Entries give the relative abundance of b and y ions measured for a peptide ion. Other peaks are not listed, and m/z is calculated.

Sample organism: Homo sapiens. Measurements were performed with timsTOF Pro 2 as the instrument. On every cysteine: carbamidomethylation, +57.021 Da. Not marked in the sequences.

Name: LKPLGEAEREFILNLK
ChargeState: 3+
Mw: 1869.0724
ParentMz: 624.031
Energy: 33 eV
mz: [374.24, 709.89, 766.43, 814.95, 876.52, 879.00]
intensity: [529, 744, 637, 999, 656, 725]
assignment: ["y3", "y12 2+", "y13 2+", "y14 2+", "y7", "y15 2+"]

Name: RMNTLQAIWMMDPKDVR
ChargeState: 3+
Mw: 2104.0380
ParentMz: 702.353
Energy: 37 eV
mz: [274.19, 307.68, 503.24, 589.28, 614.36, 616.32, 729.39, 745.37, 815.42, 860.43, 916.44, 928.50, 991.47, 1114.58, 1177.55, 1245.62, 1376.66, 1489.73, 1491.69]
intensity: [777, 932, 921, 910, 910, 744, 733, 766, 699, 377, 977, 788, 611, 555, 999, 688, 433, 266, 621]
assignment: ["y2", "y5 2+", "b4", "y9 2+", "y5", "b5", "y6", "y12 2+", "b7", "y7", "b15 2+", "b8", "y8", "b9", "y9", "b10", "b11", "y12", "b12"]

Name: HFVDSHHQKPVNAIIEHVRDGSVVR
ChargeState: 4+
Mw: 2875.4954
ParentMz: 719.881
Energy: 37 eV
mz: [285.13, 384.20, 494.72, 499.23, 558.77, 586.26, 633.85, 723.32, 782.93, 788.44, 832.47, 862.46, 880.99, 945.04, 1009.07, 1146.13]
intensity: [541, 312, 451, 520, 756, 513, 416, 534, 694, 368, 999, 728, 597, 534, 555, 597]
assignment: ["b2", "b3", "b8 2+", "b4", "b9 2+", "b5", "y11 2+", "b6", "y14 2+", "y7", "y15 2+", "b15 2+", "y16 2+", "y17 2+", "y18 2+", "y20 2+"]

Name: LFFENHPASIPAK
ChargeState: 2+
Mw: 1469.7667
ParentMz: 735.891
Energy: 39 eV
mz: [261.16, 315.20, 408.23, 428.29, 515.32, 537.27, 586.36, 651.31, 683.41, 788.37, 820.47, 885.43, 934.51, 956.46, 1043.49, 1063.55, 1156.58, 1210.62, 1324.67]
intensity: [486, 609, 342, 62, 356, 397, 527, 150, 999, 540, 568, 62, 233, 150, 424, 431, 322, 62, 137]
assignment: ["b2", "y3", "b3", "y4", "y5", "b4", "y6", "b5", "y7", "b6", "y8", "b7", "y9", "b8", "b9", "y10", "b10", "y11", "b12"]

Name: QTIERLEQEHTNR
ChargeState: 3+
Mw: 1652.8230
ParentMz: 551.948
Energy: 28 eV
mz: [314.67, 390.21, 392.69, 527.27, 591.80, 628.34, 632.82, 656.31, 656.32, 712.87, 763.39, 784.37, 870.47]
intensity: [839, 152, 727, 527, 735, 352, 999, 576, 599, 775, 576, 503, 384]
assignment: ["b5 2+", "y3", "y6 2+", "y4", "y9 2+", "b5", "b10 2+", "y5", "y10 2+", "y11 2+", "y12 2+", "y6", "b7"]

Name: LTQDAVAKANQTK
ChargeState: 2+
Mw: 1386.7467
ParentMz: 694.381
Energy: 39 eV
mz: [458.22, 529.26, 689.39, 760.43, 859.50, 898.50, 930.54, 1045.56, 1173.62]
intensity: [942, 999, 545, 863, 681, 863, 863, 443, 738]
assignment: ["b4", "b5", "y6", "y7", "y8", "b9", "y9", "y10", "y11"]

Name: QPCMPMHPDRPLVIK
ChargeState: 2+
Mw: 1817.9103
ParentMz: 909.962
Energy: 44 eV
mz: [569.40, 937.58, 1250.52, 1302.74, 1559.73]
intensity: [999, 849, 599, 575, 112]
assignment: ["y5", "y8", "b10", "y11", "b13"]

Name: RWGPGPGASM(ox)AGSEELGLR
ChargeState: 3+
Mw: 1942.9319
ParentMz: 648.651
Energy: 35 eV
mz: [430.73, 466.25, 507.23, 571.26, 647.31, 716.39, 803.43, 860.45, 931.48, 1013.46]
intensity: [692, 589, 359, 519, 999, 666, 199, 557, 634, 352]
assignment: ["y8 2+", "y9 2+", "b10 2+", "b12 2+", "y13 2+", "y6", "y7", "y8", "y9", "b10"]

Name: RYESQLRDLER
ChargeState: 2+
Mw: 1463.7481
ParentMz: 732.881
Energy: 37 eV
mz: [417.25, 532.27, 664.30, 1048.52, 1290.64]
intensity: [686, 457, 999, 203, 76]
assignment: ["y3", "y4", "b5", "b8", "b10"]

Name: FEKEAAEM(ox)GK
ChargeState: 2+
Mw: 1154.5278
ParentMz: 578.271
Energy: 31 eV
mz: [277.12, 351.17, 480.21, 534.26, 551.25, 605.29, 622.29, 751.33, 805.37, 879.42, 1008.47]
intensity: [886, 78, 283, 354, 999, 510, 142, 432, 758, 418, 383]
assignment: ["b2", "y3", "y4", "b4", "y5", "b5", "y6", "y7", "b7", "y8", "y9"]